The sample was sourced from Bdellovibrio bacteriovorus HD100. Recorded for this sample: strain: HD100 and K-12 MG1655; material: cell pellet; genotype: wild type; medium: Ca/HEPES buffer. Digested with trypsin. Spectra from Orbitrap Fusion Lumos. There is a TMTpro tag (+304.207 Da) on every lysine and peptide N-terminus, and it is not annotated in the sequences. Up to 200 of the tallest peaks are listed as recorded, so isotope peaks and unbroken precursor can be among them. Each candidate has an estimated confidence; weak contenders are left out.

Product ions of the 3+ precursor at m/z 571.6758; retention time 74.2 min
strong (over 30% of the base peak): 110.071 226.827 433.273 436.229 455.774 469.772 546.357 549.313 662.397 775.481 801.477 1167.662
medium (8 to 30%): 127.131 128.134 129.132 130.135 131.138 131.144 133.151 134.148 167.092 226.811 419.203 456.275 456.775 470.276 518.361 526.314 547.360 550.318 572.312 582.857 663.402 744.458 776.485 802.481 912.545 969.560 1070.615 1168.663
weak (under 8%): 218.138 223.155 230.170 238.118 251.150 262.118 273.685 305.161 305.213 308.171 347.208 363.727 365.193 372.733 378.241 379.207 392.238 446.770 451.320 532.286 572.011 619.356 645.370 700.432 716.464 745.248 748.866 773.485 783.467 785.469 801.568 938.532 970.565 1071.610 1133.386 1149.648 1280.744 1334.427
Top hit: QLPTGHLLIGGFR [0.99]
Mods: only the fixed ones
Elemental formula: C73[13C]7H130N20[15N]2O19
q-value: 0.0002
Taxon: Bdellovibrio bacteriovorus
Annotated peaks: y3 (379.207), y4 (436.229), y5 (549.313), y6 (662.397), y7 (775.481), y8 (912.545), y9 (969.560), y10 (1070.615), y11 (1167.662), y12 (1280.744), b1 (433.273), b2 (546.357), b4 (744.458), b5 (801.477), b6 (938.532), b6^2+ (469.772), b7^2+ (526.314), b8^2+ (582.857), y2-NH3 (305.161), y4-NH3 (419.203), y5-NH3 (532.286), y6-NH3 (645.370), y11-H2O (1149.648), b5-H2O (783.467), a2 (518.361), a4 (716.464), a5 (773.485), HL-CO internal (223.155), HL internal (251.150), GGF internal (262.118), GHL internal (308.171), PTGHLL internal (619.356), imm. H (110.071), cleaved tag (305.213), reporter ion (127.131), reporter ion (128.134), reporter ion (129.132), reporter ion (130.135), reporter ion (131.138), reporter ion (131.144), reporter ion (133.151), reporter ion (134.148), b6^2+ iso1 (470.276), b2 iso1 (547.360), y5 iso1 (550.318), y6 iso1 (663.402), y7 iso1 (776.485), b5 iso1 (802.481), y9 iso1 (970.565), y10 iso1 (1071.610), y11 iso1 (1168.663)